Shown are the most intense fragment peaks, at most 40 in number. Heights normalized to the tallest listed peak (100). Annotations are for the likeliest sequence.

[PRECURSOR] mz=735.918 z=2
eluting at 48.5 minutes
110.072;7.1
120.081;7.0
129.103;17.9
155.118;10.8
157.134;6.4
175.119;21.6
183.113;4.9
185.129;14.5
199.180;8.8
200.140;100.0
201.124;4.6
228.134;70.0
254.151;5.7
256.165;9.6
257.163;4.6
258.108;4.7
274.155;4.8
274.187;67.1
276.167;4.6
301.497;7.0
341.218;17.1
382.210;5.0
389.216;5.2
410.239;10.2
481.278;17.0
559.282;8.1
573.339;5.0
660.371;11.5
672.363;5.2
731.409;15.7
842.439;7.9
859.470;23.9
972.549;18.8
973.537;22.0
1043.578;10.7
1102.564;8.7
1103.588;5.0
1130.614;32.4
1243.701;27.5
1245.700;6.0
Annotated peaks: y1 +R = 175.119 | y2 +V = 274.187 | y3 +D = 389.216 | y5 +AI = 573.339 | y6 +S = 660.371 | y7 +A = 731.409 | y8 +Q = 859.470 | y9 +L = 972.549 | y10 +A = 1043.578 | y11 +S = 1130.614 | y12 +I = 1243.701 | b2 +[Carbamidomethyl]-AV = 228.134 | b3 +I = 341.218 | y2-NH3 = 257.163 | y8-NH3 = 842.439 | b4-H2O = 410.239 | b5-H2O = 481.278 | a2 = 200.140 | internal-AL-CO = 157.134 | internal-IS-H2O = 183.113 | internal-AL = 185.129 | internal-IS = 201.124
Best hit: [Carbamidomethyl]-AVISALQASAIDVR
Confidence in the match: moderate, 70%
Other contenders: anything else (very weak, 30%)
Observed mass: 1469.821 Da

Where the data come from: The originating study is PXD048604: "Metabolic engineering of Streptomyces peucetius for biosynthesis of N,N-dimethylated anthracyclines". The sample was taken from Streptomyces peucetius subsp. caesius. Enzyme: trypsin. Mass spectrometer: Q Exactive HF. Fragmentation method: HCD.